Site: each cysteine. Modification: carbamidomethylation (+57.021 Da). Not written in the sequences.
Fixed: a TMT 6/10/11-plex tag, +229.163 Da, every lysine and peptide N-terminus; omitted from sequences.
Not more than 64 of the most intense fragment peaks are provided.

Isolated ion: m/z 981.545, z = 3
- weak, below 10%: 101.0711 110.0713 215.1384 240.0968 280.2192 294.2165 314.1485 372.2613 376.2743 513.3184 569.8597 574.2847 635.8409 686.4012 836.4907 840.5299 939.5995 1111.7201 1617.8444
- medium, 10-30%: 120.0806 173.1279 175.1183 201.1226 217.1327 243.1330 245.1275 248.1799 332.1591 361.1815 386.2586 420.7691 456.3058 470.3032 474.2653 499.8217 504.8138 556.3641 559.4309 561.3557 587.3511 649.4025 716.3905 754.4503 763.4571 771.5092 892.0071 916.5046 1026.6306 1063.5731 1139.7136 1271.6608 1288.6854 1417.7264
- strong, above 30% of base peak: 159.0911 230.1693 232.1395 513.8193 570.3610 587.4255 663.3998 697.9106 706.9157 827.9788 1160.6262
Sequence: KPSS(-18.01)VSLWSLEQPFSIELIEGR
Probability correct: 90%
Mods: dehydration on S4
Bond coverage: 19 of 21
Neutral mass: 2941.613 Da
Order not shown by the fragments: P2-S3, S15-I16
Assigned peaks:
immonium Q 101.0711
immonium F 120.0806
immonium W 159.0911
int SL-CO 173.1279
y1 175.1183
int SL 201.1226
int LE-CO 215.1384
int PF-CO 217.1327
cleaved tag 230.1693
y2 232.1395
int LE 243.1330
int PF 245.1275
b1++ 294.2165
int PFS-H2O 314.1485
int PFS 332.1591
y3 361.1815
b3++ 386.2586
b4++ 420.7691
b5++ 470.3032
y4 474.2653
b6-H2O++ 504.8138
b6++ 513.8193
a1 559.4309
b7-H2O++ 561.3557
b7++ 570.3610
int PFSIE 574.2847
y5 587.3511
b1 587.4255
y11-H2O++ 635.8409
b8++ 663.3998
b9-H2O++ 697.9106
b9++ 706.9157
y6 716.3905
b10-H2O++ 754.4503
b10++ 763.4571
b3 771.5092
b11++ 827.9788
b4 840.5299
b12++ 892.0071
y8 916.5046
b5 939.5995
b6 1026.6306
y9 1063.5731
a7 1111.7201
b7 1139.7136
y10 1160.6262
y11-NH3 1271.6608
y11 1288.6854
y12 1417.7264
y14 1617.8444

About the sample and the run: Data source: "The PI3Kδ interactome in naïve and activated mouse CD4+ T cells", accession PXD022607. The sample was taken from Mus musculus. Sample conditions: material: CD4+ T cell blasts; extract: streptavidin affinity purification; mixed: p110δ-AviTag vs control pull-down, unstimulated vs TCR-stimulated. The protease used was trypsin. Mass spectrometer: Q Exactive Plus. Fragmentation method: HCD.